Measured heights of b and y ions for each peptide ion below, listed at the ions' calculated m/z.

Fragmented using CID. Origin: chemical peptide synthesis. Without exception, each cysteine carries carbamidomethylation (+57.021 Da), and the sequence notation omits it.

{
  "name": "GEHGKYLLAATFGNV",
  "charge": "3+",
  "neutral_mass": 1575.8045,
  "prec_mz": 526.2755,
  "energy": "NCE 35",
  "mz": [449.743, 485.261, 509.247, 571.304, 644.838, 673.349, 679.341, 730.370, 905.509],
  "intensity": [50, 20, 20, 40, 100, 110, 20, 1000, 10],
  "label": ["b8²⁺", "b9²⁺", "b5", "b11²⁺", "b12²⁺", "b13²⁺", "y7", "b14²⁺", "y9"]
}

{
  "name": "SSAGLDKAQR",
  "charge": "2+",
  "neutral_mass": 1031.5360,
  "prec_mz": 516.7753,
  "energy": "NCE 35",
  "mz": [175.071, 303.178, 374.215, 394.225, 416.214, 429.743, 473.259, 502.310, 617.337, 730.421, 787.442, 858.479],
  "intensity": [231, 154, 231, 461, 154, 1000, 231, 461, 461, 154, 231, 231],
  "label": ["b2", "y2", "y3", "y7²⁺", "b5", "y8²⁺", "y9²⁺", "y4", "y5", "y6", "y7", "y8"]
}

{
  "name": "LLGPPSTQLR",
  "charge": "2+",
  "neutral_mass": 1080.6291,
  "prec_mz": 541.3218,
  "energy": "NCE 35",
  "mz": [227.175, 284.197, 288.203, 351.201, 399.727, 416.262, 428.238, 484.780, 517.309, 604.341, 701.394, 798.447, 855.468, 907.525],
  "intensity": [110, 40, 10, 30, 560, 10, 1000, 120, 20, 20, 210, 100, 660, 10],
  "label": ["b2", "b3", "y2", "y6²⁺", "y7²⁺", "y3", "y8²⁺", "y9²⁺", "y4", "y5", "y6", "y7", "y8", "b9"]
}

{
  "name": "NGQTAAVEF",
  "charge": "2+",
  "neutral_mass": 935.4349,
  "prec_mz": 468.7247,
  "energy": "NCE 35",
  "mz": [166.086, 172.072, 394.197, 637.319, 642.321, 765.378, 771.363],
  "intensity": [369, 737, 474, 474, 105, 1000, 210],
  "label": ["y1", "b2", "y3", "y6", "b7", "y7", "b8"]
}

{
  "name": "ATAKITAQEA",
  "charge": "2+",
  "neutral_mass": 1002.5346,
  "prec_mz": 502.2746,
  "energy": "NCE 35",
  "mz": [173.092, 219.098, 329.200, 347.156, 372.224, 393.229, 418.193, 457.751, 466.756, 485.308, 519.241, 586.356, 632.325, 657.393, 760.420, 785.452, 831.457, 914.494],
  "intensity": [30, 110, 90, 70, 60, 100, 170, 1000, 20, 200, 60, 280, 30, 150, 20, 430, 80, 20],
  "label": ["b2", "y2", "b7²⁺", "y3", "b4", "b8²⁺", "y4", "b9²⁺", "y9²⁺", "b5", "y5", "b6", "y6", "b7", "y7", "b8", "y8", "b9"]
}

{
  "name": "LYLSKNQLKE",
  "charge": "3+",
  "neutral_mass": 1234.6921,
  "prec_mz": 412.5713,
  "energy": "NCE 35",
  "mz": [148.060, 277.155, 380.222, 390.239, 423.738, 424.237, 480.280, 480.779, 544.827, 561.811],
  "intensity": [20, 150, 20, 20, 80, 30, 1000, 530, 230, 160],
  "label": ["y1", "b2", "y6²⁺", "b3", "y7²⁺", "b7²⁺", "y8²⁺", "b8²⁺", "b9²⁺", "y9²⁺"]
}

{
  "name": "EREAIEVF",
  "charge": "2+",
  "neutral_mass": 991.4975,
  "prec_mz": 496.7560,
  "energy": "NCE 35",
  "mz": [166.086, 243.619, 265.155, 286.151, 364.682, 394.197, 414.217, 432.235, 486.231, 599.315, 728.357, 827.426],
  "intensity": [735, 29, 794, 44, 118, 132, 765, 147, 44, 294, 471, 1000],
  "label": ["y1", "b4²⁺", "y2", "b2", "b6²⁺", "y3", "b7²⁺", "y7²⁺", "b4", "b5", "b6", "b7"]
}

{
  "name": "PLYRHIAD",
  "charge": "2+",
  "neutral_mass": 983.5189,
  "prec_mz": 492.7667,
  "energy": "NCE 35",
  "mz": [205.082, 211.144, 318.166, 334.187, 374.207, 387.698, 390.729, 426.248, 444.240, 455.225, 530.309, 611.326, 667.367, 774.389, 780.452, 887.473],
  "intensity": [50, 60, 30, 100, 30, 20, 670, 1000, 180, 70, 60, 60, 340, 360, 130, 50],
  "label": ["y2", "b2", "y3", "b5²⁺", "b3", "y6²⁺", "b6²⁺", "b7²⁺", "y7²⁺", "y4", "b4", "y5", "b5", "y6", "b6", "y7"]
}

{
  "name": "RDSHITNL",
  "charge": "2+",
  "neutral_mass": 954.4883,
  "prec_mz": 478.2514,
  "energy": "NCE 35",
  "mz": [246.145, 248.617, 272.135, 305.159, 347.193, 355.683, 412.704, 460.277, 496.226, 609.310, 684.367, 710.358],
  "intensity": [100, 10, 20, 60, 220, 150, 1000, 90, 140, 410, 10, 200],
  "label": ["y2", "b4²⁺", "b2", "b5²⁺", "y3", "b6²⁺", "b7²⁺", "y4", "b4", "b5", "y6", "b6"]
}

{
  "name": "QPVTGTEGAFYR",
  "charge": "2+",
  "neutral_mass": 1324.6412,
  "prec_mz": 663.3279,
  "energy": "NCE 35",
  "mz": [338.182, 485.251, 501.238, 550.772, 556.288, 613.309, 742.352, 843.400, 900.421, 1001.469],
  "intensity": [444, 778, 556, 333, 222, 1000, 556, 333, 778, 556],
  "label": ["y2", "y3", "y9²⁺", "y10²⁺", "y4", "y5", "y6", "y7", "y8", "y9"]
}

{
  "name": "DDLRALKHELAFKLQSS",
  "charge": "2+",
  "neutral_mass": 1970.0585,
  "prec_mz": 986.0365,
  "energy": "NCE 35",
  "mz": [500.246, 562.320, 684.367, 705.380, 709.388, 769.428, 780.425, 812.462, 814.468, 825.970, 871.010, 889.999, 893.509, 928.523, 933.515, 949.521, 1022.552, 1078.564, 1159.611, 1191.648, 1262.685, 1287.706, 1409.754, 1537.849],
  "intensity": [20, 50, 40, 40, 60, 100, 40, 110, 10, 150, 1000, 270, 50, 220, 190, 30, 30, 50, 90, 60, 60, 20, 50, 20],
  "label": ["b4", "y5", "b6", "b12²⁺", "y6", "b13²⁺", "y7", "b7", "y14²⁺", "b14²⁺", "y15²⁺", "b15²⁺", "y8", "y16²⁺", "b16²⁺", "b8", "y9", "b9", "y10", "b10", "b11", "y11", "b12", "b13"]
}

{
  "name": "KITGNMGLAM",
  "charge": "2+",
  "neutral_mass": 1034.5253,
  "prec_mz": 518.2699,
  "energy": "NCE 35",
  "mz": [150.058, 221.095, 242.186, 334.180, 343.234, 391.201, 400.255, 408.226, 443.744, 636.284, 645.339, 693.306, 702.360, 794.354, 815.444, 886.482, 907.438],
  "intensity": [90, 390, 90, 30, 90, 90, 20, 60, 460, 60, 210, 210, 160, 200, 1000, 1000, 20],
  "label": ["y1", "y2", "b2", "y3", "b3", "y4", "b4", "b8²⁺", "b9²⁺", "y6", "b6", "y7", "b7", "y8", "b8", "b9", "y9"]
}